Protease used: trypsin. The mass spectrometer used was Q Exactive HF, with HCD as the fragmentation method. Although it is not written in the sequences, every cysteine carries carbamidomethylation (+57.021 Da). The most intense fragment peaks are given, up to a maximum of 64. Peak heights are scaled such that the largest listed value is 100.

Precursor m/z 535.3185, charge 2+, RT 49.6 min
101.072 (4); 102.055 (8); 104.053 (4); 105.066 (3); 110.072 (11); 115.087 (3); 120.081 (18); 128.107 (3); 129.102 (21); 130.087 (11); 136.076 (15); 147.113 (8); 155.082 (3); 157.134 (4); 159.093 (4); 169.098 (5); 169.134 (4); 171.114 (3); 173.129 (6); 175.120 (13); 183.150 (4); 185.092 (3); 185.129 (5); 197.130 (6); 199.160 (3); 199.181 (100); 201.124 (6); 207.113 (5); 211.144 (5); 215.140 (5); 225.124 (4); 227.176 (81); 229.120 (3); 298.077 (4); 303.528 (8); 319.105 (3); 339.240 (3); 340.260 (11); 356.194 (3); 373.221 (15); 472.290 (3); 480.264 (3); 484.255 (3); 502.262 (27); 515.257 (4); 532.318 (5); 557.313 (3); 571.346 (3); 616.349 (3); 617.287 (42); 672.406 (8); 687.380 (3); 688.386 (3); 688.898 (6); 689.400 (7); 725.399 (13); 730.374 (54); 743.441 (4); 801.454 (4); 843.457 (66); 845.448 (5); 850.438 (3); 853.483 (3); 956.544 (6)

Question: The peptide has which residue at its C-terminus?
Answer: It is arginine (R).

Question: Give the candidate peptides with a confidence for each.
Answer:
  LLILDEPTR [very strong]

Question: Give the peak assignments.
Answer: y1+ (175.12), y3+ (373.22), y4+ (502.26), y5+ (617.29), y6+ (730.37), y7+ (843.46), y8+ (956.54), b2+ (227.18), b3+ (340.26), y3-NH3+ (356.19), y4-H2O+ (484.26), a2+ (199.18), internal LD-CO (201.12), internal LD (229.12), Imm-E (102.06)

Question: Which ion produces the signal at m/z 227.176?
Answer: It is b2+ at m/z 227.176: the first 2 residues (LL), charge 1+.

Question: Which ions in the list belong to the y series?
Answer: y1, y3, y4, y5, y6, y7 and y8.

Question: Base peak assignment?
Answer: The peak at m/z 199.181 belongs to a2+, i.e. the first 2 residues (LL), charge 1+, minus CO.